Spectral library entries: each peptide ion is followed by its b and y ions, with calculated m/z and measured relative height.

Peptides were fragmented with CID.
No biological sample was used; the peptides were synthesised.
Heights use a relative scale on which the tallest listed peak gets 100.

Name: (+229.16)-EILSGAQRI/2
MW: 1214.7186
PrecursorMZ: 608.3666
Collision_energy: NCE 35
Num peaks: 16
288.203 1 y2
316.180 2 y6++
359.213 41 b1
416.262 2 y3
472.297 38 b2
487.299 3 y4
542.819 100 b8++
544.320 15 y5
585.381 48 b3
631.352 30 y6
672.413 21 b4
729.434 27 b5
744.436 41 y7
800.472 36 b6
857.520 45 y8
928.530 22 b7

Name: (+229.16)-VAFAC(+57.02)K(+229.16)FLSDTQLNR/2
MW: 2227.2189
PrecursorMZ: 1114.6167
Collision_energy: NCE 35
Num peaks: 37
329.239 4 b1
400.276 10 b2
402.246 3 y3
473.751 2 y8++
530.305 4 y4
547.344 18 b3
618.381 8 b4
631.352 77 y5
698.415 2 b8++
725.914 2 y10++
741.931 2 b9++
746.379 8 y6
778.412 9 b5
799.444 13 b10++
805.930 6 y11++
833.411 18 y7
841.448 6 y12++
849.968 12 b11++
913.997 2 b12++
914.982 16 y13++
946.495 8 y8
950.501 29 y14++
970.539 10 b13++
1027.561 26 b14++
1093.564 19 y9
1135.670 14 b6
1282.738 15 b7
1395.822 15 b8
1450.822 8 y10
1482.854 10 b9
1597.881 100 b10
1610.852 12 y11
1681.889 12 y12
1826.988 5 b12
1828.958 10 y13
1899.995 11 y14
1940.072 2 b13

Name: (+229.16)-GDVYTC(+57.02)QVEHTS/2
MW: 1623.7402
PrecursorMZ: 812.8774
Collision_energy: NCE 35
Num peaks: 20
344.156 10 y3
350.667 5 y6++
402.219 14 b2
473.199 7 y4
501.287 6 b3
562.737 2 y9++
572.267 4 y5
664.350 15 b4
700.326 4 y6
709.832 100 b10++
760.356 88 b11++
765.398 12 b5
860.357 2 y7
925.429 8 b6
961.404 4 y8
1053.487 23 b7
1124.468 6 y9
1152.556 46 b8
1223.536 7 y10
1281.598 74 b9

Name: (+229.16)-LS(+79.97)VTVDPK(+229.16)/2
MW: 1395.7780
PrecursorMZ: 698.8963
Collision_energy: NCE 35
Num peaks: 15
343.254 4 b1
376.276 10 y1
444.274 1 y6++
473.328 100 y2
510.253 2 b2
527.773 7 y7++
588.355 5 y3
609.321 3 b3
687.424 2 y4
788.472 6 y5
809.437 2 b5
887.540 6 y6
924.464 52 b6
1021.517 2 b7
1054.538 1 y7

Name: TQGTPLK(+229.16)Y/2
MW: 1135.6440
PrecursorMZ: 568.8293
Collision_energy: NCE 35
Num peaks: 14
230.114 18 b2
287.135 4 b3
375.242 2 y4++
388.183 35 b4
425.765 2 y5++
454.276 2 y6++
478.292 26 b7++
518.305 2 y7++
539.339 9 y2
598.320 2 b6
652.423 2 y3
749.476 100 y4
850.524 4 y5
907.545 32 y6

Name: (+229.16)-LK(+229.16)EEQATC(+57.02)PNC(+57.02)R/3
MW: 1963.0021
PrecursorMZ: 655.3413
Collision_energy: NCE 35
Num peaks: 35
225.100 1 y3++
273.626 2 y4++
335.150 7 y2
343.254 18 b1
350.760 12 b2++
353.642 3 y5++
404.165 3 y6++
415.281 61 b3++
439.684 3 y7++
449.193 7 y3
479.802 100 b4++
503.713 1 y8++
543.832 74 b5++
546.245 54 y4
568.235 9 y9++
579.350 93 b6++
629.874 65 b7++
632.756 37 y10++
706.276 30 y5
709.889 75 b8++
758.416 4 b9++
807.324 55 y6
811.385 32 y11++
815.437 27 b10++
829.555 4 b3
878.361 43 y7
895.453 49 b11++
958.597 9 b4
1006.419 35 y8
1086.656 3 b5
1135.462 21 y9
1157.693 4 b6
1258.741 1 b7
1264.505 6 y10
1418.771 2 b8